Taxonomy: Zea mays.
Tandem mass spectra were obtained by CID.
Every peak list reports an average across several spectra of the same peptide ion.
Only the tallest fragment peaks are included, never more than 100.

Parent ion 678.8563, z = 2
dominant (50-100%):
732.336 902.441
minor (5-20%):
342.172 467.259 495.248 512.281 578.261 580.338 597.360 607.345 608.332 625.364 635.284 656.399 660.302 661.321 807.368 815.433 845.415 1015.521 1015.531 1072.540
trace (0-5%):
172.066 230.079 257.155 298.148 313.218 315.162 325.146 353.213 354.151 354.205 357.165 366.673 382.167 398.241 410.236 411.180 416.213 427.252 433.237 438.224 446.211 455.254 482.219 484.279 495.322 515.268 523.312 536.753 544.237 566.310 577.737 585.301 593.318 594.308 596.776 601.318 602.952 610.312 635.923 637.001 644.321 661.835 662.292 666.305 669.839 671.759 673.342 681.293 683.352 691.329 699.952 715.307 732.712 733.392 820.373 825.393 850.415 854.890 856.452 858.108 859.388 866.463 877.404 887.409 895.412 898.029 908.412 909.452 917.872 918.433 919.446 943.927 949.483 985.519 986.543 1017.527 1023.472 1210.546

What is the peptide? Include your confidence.
GNLGLGLPGSMANR
Estimated confidence: almost certain

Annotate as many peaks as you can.
172.066 b2+; 257.155 a3+; 325.146 b4-NH3+; 342.172 b4+; 366.673 y7++; 398.241 internal-NLGL; 438.224 b5-NH3+; 455.254 b5+; 484.279 a6+; 495.248 b6-NH3+; 512.281 b6+; 578.261 y5+; 593.318 y12++; 597.360 a7+; 607.345 b7-H2O+; 608.332 b7-NH3+; 625.364 b7+; 635.284 y6+; 669.839 precursor-H2O++; 715.307 y7-NH3+; 732.336 y7+; 845.415 y8+; 866.463 b10+; 902.441 y9+; 1015.531 y10+; 1072.540 y11+

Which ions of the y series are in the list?
y5, y6, y7, y8, y9, y10, y11 and y12.

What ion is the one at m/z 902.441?
Ion: y9+. m/z: 902.441. Corresponds to the last 9 residues (GLPGSMANR), charge 1+.